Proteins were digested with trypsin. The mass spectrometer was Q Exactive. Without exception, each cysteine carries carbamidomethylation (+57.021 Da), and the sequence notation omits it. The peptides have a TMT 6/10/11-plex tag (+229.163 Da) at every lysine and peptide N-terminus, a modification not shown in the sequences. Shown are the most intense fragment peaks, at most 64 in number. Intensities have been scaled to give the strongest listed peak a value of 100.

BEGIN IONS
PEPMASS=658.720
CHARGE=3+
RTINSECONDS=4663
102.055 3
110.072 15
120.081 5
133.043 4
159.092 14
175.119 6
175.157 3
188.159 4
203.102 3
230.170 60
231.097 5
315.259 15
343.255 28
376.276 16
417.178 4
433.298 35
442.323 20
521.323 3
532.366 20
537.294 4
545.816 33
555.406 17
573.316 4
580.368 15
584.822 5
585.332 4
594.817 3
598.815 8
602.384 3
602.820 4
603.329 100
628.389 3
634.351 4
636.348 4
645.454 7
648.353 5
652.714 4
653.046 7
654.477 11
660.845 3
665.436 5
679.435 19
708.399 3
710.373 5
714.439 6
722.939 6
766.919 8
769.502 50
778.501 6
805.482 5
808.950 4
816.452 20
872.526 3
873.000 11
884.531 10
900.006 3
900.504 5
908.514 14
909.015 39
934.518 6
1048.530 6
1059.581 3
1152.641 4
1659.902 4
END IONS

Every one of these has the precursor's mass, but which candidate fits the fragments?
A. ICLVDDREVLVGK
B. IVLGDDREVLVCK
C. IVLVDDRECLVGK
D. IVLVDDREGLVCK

Select C (IVLVDDRECLVGK).

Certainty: 99%
Fragment assignments:
- 102.055: imm. E
- 133.043: imm. C(cam)
- 230.170: tag ion
- 315.259: a1
- 343.255: b1
- 376.276: y1
- 433.298: y2
- 442.323: b2
- 532.366: y3
- 545.816: y7^2
- 555.406: b3
- 594.817: y8-NH3^2
- 603.329: y8^2
- 645.454: y4
- 652.714: p-H2O^3
- 653.046: p-NH3^3
- 654.477: b4
- 660.845: y9^2
- 710.373: y10^2
- 766.919: y11^2
- 769.502: b5
- 805.482: y5
- 816.452: y12^2
- 884.531: b6
- 934.518: y6
- 1152.641: b8-NH3